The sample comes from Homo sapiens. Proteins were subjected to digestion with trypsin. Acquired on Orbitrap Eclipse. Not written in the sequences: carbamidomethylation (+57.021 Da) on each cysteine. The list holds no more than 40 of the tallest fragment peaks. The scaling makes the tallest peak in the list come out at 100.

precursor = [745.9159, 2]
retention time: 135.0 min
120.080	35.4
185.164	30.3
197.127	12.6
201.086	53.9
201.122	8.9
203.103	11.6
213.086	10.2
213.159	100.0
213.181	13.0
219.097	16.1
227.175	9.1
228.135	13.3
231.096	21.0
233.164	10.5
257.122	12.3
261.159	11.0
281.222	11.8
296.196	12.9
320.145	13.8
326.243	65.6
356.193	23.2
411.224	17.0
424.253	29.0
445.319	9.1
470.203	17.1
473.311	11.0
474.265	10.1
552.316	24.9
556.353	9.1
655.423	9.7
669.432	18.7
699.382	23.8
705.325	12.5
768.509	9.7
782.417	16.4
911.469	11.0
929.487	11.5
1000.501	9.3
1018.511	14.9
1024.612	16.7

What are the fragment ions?
imm F (120.080), a(2) (185.164), internal PV (197.127), y(2)-H2O (201.086), internal TE-CO (203.103), internal TE-H2O (213.086), b(2) (213.159), y(2) (219.097), internal LI (227.175), internal VQ (228.135), internal TE (231.096), internal IF-CO (233.164), internal QQ (257.122), internal IF (261.159), internal PVV (296.196), y(3) (320.145), b(3) (326.243), internal VQQ (356.193), internal PVVQ (424.253), a(4) (445.319), b(4) (473.311), internal PVVQQ (552.316), b(6) (669.432), internal PVVQQF (699.382), y(6)-H2O (705.325), y(9)-H2O (1000.501), y(9) (1018.511), b(9) (1024.612)

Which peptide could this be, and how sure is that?
VLIFPVVQQFTEA
Match confidence: secure, 99%
Runners-up: -

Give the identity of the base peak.
The peak at m/z 213.159 comes from b(2), that is, the first 2 residues (VL), charge 1+.

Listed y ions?
y2, y3 and y9.